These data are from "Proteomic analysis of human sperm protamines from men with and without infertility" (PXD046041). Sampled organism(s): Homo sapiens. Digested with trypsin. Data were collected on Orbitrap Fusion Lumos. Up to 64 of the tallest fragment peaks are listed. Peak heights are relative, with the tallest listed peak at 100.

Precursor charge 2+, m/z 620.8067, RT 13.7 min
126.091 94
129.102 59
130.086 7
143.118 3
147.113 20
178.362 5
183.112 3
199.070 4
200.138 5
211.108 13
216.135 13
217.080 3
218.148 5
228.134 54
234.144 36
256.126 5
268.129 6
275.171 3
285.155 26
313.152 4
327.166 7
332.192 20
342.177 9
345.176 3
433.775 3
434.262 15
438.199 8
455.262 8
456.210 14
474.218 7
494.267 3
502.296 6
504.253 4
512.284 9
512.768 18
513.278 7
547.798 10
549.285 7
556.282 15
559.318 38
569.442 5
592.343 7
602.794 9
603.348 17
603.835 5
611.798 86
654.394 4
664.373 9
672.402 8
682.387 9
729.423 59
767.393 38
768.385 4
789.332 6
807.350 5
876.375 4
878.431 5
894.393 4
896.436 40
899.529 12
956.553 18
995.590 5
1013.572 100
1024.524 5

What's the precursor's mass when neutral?
Neutral mass = 2 × (m/z − 1.00728) = 1239.599 Da.

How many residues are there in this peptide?
It has 11 residues.

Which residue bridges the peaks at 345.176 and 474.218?
Measured gap 129.042 versus residue mass 129.043: a match to glutamate (E).

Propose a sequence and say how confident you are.
ESKEFADSISK
Certainty: 99%
Runners-up: none

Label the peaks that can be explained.
611.798  prec-H2O++
129.102  y1-H2O
896.436  y8
767.393  y7
234.144  y2
147.113  y1
512.768  y9++
556.282  y10++
434.262  y4
456.210  b4-H2O
216.135  y2-H2O
327.166  b3-H2O
130.086  y1-NH3
549.285  y5
474.218  b4
789.332  b7-H2O
1024.524  y9
878.431  y8-H2O
807.350  b7
876.375  b8-H2O
504.253  y9-NH3++
894.393  b8
199.070  b2-H2O
345.176  b3
217.080  b2

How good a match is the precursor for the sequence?
The computed m/z is 620.8064; the error is therefore +0.4 ppm.

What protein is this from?
A-kinase anchor protein 4 (AKAP4, Q5JQC9), residues 321 to 331.

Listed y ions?
y1, y2, y4, y5, y7, y8, y9 and y10.

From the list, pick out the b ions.
b2, b3, b4, b7 and b8.